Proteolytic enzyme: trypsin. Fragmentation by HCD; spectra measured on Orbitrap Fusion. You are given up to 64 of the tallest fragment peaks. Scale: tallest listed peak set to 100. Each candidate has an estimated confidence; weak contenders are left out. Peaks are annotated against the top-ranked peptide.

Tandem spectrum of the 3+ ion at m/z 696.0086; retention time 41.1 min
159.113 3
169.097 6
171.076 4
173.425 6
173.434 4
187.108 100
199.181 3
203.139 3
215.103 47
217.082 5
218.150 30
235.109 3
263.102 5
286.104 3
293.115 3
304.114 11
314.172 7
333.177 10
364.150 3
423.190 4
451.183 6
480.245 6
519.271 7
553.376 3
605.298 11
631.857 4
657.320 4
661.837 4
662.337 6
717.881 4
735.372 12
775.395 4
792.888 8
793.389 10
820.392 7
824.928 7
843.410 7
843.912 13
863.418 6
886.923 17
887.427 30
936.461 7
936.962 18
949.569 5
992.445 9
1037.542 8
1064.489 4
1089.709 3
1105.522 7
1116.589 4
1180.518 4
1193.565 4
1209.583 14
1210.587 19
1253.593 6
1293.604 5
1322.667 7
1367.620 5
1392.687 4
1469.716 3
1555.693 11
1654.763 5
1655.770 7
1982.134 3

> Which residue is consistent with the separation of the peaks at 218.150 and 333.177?
With a residue mass of 115.027, aspartate (D) matches the gap of 115.027.

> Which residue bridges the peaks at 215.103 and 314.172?
The separation is 99.069, consistent with valine (V) at residue mass 99.068.

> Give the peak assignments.
* 187.108 = a2
* 215.103 = b2
* 217.082 = int. TD
* 218.150 = y2
* 235.109 = int. DF-CO
* 263.102 = int. DF
* 286.104 = int. STD-H2O
* 304.114 = int. STD
* 314.172 = b3
* 333.177 = y3
* 364.150 = int. TDF
* 451.183 = int. STDF
* 480.245 = y4
* 519.271 = y9 2+
* 605.298 = y11 2+
* 661.837 = y12 2+
* 662.337 = y12 2+ 13C
* 735.372 = y13 2+
* 792.888 = y14 2+
* 793.389 = y14 2+ 13C
* 843.410 = y15 2+
* 843.912 = y15 2+ 13C
* 886.923 = y16 2+
* 887.427 = y16 2+ 13C
* 936.461 = y17 2+
* 1037.542 = y9
* 1209.583 = y11
* 1210.587 = y11 13C
* 1322.667 = y12

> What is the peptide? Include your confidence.
#1 DVVSTDFIGDNRSSIFDAK - very strong, 99%